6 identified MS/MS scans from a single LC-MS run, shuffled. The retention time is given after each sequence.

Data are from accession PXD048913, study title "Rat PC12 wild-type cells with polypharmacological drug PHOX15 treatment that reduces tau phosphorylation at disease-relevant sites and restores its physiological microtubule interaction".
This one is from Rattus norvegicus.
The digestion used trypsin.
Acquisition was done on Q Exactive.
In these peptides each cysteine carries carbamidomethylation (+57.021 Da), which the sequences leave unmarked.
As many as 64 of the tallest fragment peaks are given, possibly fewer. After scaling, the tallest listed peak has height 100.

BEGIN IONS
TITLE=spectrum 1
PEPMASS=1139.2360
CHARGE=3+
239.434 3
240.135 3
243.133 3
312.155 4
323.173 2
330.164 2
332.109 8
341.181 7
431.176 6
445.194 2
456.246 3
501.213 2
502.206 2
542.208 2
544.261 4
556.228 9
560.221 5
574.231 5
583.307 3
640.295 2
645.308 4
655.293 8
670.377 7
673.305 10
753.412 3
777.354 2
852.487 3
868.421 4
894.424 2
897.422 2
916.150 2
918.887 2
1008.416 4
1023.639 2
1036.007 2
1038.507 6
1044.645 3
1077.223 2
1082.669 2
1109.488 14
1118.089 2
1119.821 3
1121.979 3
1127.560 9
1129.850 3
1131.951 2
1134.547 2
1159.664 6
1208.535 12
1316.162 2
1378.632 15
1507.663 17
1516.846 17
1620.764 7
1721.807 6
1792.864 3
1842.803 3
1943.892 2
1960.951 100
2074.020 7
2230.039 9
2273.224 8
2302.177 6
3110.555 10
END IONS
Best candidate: EISEDVITDIAGVIPAATIEGIVTACHSGSFDK
Est. probability: 99%
Identified fragments: 240.135: internal PAA, 243.133: b2, 312.155: b3-H2O, 330.164: b3, 332.109: internal SED, 341.181: internal PAAT, 431.176: internal SEDV, 445.194: internal ISED, 556.228: b5-H2O, 574.231: b5, 583.307: internal PAATIE, 640.295: y6, 645.308: a6, 655.293: b6-H2O, 673.305: b6, 777.354: y7, 1008.416: y9, 1109.488: y10, 1208.535: y11, 1378.632: y13, 1507.663: y14, 1620.764: y15, 1721.807: y16, 1792.864: y17, 1943.892: y19-NH3, 1960.951: y19, 2074.020: y20
Elution time: 140.4 minutes

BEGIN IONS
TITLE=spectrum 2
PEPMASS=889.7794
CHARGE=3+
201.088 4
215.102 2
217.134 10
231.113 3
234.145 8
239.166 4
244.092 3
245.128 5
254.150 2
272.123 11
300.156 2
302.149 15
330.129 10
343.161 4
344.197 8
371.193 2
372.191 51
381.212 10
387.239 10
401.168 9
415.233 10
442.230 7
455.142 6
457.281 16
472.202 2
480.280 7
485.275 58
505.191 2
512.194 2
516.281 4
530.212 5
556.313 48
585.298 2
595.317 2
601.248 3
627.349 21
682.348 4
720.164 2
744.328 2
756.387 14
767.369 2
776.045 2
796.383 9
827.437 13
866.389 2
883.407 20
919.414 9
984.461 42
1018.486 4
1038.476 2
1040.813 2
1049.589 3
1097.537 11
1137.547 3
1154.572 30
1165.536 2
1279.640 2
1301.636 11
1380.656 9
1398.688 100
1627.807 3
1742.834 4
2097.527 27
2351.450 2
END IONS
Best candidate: (pyro)-QFLLAAEAVDDIPFGITSNSDVFSK
Est. probability: 99%
Identified fragments: 201.088: internal AE, 215.102: internal VD, 217.134: internal PF-CO, 231.113: a2, 234.145: y2, 245.128: internal PF, 272.123: internal AAE, 300.156: internal EAV, 302.149: internal PFG, 330.129: internal VDD, 343.161: internal AAEA, 344.197: a3, 371.193: internal AEAV, 372.191: b3, 381.212: y3, 401.168: internal AVDD, 415.233: internal IPFG, 457.281: a4, 480.280: y4, 485.275: b4, 516.281: internal PFGIT, 556.313: b5, 627.349: b6, 682.348: y6, 756.387: b7, 796.383: y7, 827.437: b8, 866.389: y8-NH3, 883.407: y8, 984.461: y9, 1097.537: y10, 1137.547: y11-NH3, 1154.572: y11, 1301.636: y12, 1398.688: y13
Elution time: 146.9 minutes

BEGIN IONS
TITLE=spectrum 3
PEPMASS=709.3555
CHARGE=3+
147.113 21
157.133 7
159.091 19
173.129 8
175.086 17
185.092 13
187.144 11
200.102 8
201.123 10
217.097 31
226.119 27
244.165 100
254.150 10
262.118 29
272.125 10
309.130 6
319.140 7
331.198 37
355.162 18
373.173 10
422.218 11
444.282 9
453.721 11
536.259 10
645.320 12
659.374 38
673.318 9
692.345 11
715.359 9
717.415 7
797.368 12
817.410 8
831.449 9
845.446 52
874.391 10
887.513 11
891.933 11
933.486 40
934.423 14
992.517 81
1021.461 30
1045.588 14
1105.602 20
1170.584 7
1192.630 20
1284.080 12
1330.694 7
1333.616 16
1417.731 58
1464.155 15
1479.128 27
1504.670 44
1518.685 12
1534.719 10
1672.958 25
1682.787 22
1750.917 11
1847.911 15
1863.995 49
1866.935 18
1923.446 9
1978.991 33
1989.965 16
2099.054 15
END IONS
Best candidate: FNGGGHINHSIFWTNLSPK
Est. probability: 99%
Identified fragments: 147.113: y1, 159.091: imm(W), 173.129: internal SI-CO, 185.092: internal SP, 201.123: internal SI, 244.165: y2, 262.118: b2, 309.130: internal GGGH, 319.140: b3, 331.198: y3, 422.218: internal GHIN, 444.282: y4, 659.374: y6, 797.368: b8, 845.446: y7, 934.423: b9, 992.517: y8, 1021.461: b10, 1105.602: y9, 1192.630: y10, 1682.787: b15, 1750.917: y15, 1847.911: y17-NH3, 1978.991: y18
Probably co-isolated: GDVTITNDGATILK [z=2] - 272.125: b3, 373.173: b4, 717.415: y7, 1045.588: y10
Elution time: 89.1 minutes

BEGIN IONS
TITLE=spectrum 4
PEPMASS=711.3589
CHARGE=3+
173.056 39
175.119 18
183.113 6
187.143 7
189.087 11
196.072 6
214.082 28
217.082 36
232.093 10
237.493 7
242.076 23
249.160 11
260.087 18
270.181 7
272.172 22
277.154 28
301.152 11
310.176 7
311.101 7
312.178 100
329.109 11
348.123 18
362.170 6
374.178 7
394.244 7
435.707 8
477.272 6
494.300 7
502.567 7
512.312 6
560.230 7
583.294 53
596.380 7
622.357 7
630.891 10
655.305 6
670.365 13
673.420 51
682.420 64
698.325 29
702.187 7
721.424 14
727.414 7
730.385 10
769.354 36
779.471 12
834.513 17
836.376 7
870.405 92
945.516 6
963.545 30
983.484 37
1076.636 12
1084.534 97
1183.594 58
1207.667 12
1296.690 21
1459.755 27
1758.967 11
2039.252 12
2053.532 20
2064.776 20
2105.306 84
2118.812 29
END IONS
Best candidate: DGSSGGVIYLVTITADGVDHR
Est. probability: 99%
Identified fragments: 173.056: b2, 175.119: y1, 232.093: a3, 242.076: b3-H2O, 249.160: internal IY-CO, 260.087: b3, 270.181: internal GVI, 277.154: internal IY, 301.152: internal SGGV, 312.178: y2, 329.109: b4-H2O, 435.707: y8++, 477.272: internal YLVT, 560.230: b7, 583.294: y5, 655.305: b8-H2O, 698.325: y6, 730.385: y13++, 769.354: y7, 836.376: b9, 870.405: y8, 983.484: y9, 1084.534: y10, 1183.594: y11, 1296.690: y12, 1459.755: y13
Elution time: 118.8 minutes

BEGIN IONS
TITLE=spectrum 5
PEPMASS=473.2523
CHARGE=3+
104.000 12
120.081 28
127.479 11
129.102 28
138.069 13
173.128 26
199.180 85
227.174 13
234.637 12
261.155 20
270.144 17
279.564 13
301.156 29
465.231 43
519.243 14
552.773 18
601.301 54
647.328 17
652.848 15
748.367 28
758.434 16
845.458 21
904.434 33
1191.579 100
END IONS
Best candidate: IISSIEQKEENK
Est. probability: 90%
Identified fragments: 129.102: y1-H2O, 199.180: a2, 227.174: b2, 261.155: y2, 519.243: y4, 552.773: y9++, 647.328: y5, 652.848: y11++, 904.434: y7, 1191.579: y10
Elution time: 43.7 minutes

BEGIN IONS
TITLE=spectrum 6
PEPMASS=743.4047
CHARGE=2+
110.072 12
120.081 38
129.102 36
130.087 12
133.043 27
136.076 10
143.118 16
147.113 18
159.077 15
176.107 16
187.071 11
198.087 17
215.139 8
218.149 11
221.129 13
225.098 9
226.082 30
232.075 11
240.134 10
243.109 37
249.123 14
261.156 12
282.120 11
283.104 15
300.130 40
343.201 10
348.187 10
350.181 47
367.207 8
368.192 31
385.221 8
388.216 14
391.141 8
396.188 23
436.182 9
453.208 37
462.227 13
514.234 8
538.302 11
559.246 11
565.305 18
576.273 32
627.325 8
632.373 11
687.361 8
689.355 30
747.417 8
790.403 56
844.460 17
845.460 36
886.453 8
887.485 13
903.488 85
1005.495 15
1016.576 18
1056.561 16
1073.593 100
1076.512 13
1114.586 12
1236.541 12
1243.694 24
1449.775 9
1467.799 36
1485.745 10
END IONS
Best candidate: QNGIGILTLNNSNK
Est. probability: 99%
Identified fragments: 129.102: y1-H2O, 130.087: y1-NH3, 147.113: y1, 215.139: internal LT, 225.098: b2-H2O, 226.082: b2-NH3, 243.109: b2, 261.156: y2, 282.120: b3-H2O, 283.104: b3-NH3, 300.130: b3, 348.187: y3, 396.188: b4-NH3, 453.208: b5-NH3, 462.227: y4, 559.246: y5-NH3, 565.305: b6-H2O, 576.273: y5, 689.355: y6, 790.403: y7, 886.453: y8-NH3, 903.488: y8, 1016.576: y9, 1056.561: y10-NH3, 1073.593: y10, 1243.694: y12
Elution time: 92.0 minutes